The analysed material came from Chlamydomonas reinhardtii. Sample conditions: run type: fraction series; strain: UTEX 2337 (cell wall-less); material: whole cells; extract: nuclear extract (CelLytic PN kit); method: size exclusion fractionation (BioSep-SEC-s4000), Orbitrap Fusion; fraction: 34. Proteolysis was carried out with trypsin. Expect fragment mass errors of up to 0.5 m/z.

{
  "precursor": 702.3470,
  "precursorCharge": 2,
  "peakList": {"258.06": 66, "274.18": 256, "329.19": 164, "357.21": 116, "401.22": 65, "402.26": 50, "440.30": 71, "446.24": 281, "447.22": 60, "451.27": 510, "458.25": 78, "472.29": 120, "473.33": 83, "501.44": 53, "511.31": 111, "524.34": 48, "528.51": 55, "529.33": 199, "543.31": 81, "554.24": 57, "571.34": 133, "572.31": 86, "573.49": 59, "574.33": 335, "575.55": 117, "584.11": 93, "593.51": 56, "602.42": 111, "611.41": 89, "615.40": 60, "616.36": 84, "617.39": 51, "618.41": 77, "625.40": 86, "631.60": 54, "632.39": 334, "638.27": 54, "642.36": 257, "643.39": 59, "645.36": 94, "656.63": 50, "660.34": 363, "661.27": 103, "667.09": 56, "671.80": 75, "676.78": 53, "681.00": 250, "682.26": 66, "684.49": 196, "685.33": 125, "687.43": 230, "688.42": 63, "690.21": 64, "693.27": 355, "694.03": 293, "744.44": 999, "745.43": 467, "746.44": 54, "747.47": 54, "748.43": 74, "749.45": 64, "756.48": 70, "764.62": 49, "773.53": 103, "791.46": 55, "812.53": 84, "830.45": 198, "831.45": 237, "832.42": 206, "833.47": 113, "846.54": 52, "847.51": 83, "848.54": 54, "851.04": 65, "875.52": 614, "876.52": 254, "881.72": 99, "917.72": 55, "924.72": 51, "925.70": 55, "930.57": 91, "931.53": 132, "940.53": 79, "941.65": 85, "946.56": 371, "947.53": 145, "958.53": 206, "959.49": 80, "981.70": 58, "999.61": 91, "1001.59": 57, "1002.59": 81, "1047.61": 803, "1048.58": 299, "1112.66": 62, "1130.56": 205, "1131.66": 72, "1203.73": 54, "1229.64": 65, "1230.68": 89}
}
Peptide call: AEGVTAMGLQGDVR (confidence 0.99)
Modified residues: none | Elemental formula: C57H98N18O21S | Theoretical neutral mass: 1402.6875 Da | Precursor error: -5.7 ppm | Explained intensity: 57% | Cleavages seen: 11 of 13 | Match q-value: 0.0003
Peak assignments: {"258.06": "b3", "274.18": "y2", "329.19": "a4", "357.21": "b4", "440.30": "b5-H2O", "446.24": "y4", "447.22": "y4 13C", "458.25": "b5", "511.31": "b6-H2O", "524.34": "y10(2+)", "529.33": "b6", "574.33": "y5", "602.42": "y12(2+)", "642.36": "b7-H2O", "643.39": "b7-H2O 13C", "660.34": "b7", "661.27": "b7 13C", "687.43": "y6", "688.42": "y6 13C", "693.27": "precursor-H2O(2+)", "744.44": "y7", "745.43": "y7 13C", "812.53": "b9-H2O", "830.45": "b9", "875.52": "y8", "876.52": "y8 13C", "940.53": "b10-H2O", "946.56": "y9", "947.53": "y9 13C", "958.53": "b10", "959.49": "b10 13C", "1047.61": "y10", "1048.58": "y10 13C", "1130.56": "b12", "1131.66": "b12 13C", "1203.73": "y12", "1229.64": "b13"}